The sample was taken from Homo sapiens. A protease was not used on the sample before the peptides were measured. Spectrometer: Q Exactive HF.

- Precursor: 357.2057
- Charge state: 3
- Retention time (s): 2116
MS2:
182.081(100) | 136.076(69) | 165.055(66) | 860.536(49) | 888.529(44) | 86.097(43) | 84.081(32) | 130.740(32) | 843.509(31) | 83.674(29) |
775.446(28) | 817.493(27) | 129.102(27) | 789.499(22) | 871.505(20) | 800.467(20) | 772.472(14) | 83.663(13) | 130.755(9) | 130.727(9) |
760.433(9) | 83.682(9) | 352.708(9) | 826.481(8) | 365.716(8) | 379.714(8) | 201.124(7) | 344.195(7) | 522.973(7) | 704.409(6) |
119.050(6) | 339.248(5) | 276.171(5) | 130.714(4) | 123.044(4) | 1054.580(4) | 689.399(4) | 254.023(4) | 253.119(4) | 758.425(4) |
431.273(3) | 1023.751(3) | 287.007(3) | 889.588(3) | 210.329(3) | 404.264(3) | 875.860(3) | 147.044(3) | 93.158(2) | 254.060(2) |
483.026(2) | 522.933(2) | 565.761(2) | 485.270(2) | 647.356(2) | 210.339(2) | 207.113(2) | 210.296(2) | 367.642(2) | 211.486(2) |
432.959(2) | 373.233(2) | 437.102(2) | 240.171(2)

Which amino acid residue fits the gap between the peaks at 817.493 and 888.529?
Between the peaks lies a gap of 71.036, matching alanine (A), for which the residue mass is 71.037.

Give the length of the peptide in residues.
It contains 9 residues.

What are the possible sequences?
KKFKGDLAY (0.99)

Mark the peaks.
182.081 = y(1), 136.076 = Imm-Y, 860.536 = a(8), 888.529 = b(8), 86.097 = Imm-L/I, 84.081 = Imm-K-NH3, 817.493 = b(7), 129.102 = b(2)²⁺, 789.499 = a(7), 871.505 = b(8)-NH3, 800.467 = b(7)-NH3, 352.708 = b(6)²⁺, 344.195 = b(6)-NH3²⁺, 704.409 = b(6), 276.171 = int KF, 253.119 = y(2), 404.264 = b(3), 240.171 = b(2)-NH3